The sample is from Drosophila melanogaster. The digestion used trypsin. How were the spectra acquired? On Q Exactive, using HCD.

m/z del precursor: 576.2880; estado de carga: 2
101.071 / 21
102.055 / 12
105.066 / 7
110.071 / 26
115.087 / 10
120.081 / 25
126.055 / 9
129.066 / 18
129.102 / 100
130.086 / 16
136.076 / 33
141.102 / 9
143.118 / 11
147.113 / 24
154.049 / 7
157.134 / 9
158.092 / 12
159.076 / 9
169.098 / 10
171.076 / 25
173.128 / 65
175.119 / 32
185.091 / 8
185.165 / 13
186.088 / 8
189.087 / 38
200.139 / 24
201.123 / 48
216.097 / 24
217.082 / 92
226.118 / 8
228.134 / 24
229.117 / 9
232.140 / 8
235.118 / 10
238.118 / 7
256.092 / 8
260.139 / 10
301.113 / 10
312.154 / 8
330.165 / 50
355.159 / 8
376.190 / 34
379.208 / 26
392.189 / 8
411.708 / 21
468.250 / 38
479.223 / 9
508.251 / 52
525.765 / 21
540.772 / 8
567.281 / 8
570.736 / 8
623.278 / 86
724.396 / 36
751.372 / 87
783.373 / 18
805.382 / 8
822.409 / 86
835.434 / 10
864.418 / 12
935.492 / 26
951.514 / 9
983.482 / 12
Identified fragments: 175.119: y1 +R, 232.140: y2 +G, 379.208: y3 +F, 508.251: y4 +E, 623.278: y5 +D, 751.372: y6 +K, 376.190: y6 2+, 822.409: y7 +A, 411.708: y7 2+, 935.492: y8 +L, 468.250: y8 2+, 525.765: y9 2+ +D, 217.082: b2 +TD, 330.165: b3 +L, 158.092: y1-NH3, 805.382: y7-NH3, 312.154: b3-H2O, 189.087: a2, 567.281: precursor-H2O 2+, 200.139: int. AK, 201.123: int. DL-CO, 229.117: int. DL, 102.055: imm. E, 120.081: imm. F
Plausible peptides:
1. TDLAKDEFGR, 99%
Mods: none; Formula: C49H78N14O18; Theoretical neutral mass: 1150.5619 Da; Mass error: -0.4 ppm; Share of listed intensity explained: 56%; Cleavages seen: 9 of 9; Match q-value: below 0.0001; Observed mass: 1150.561 Da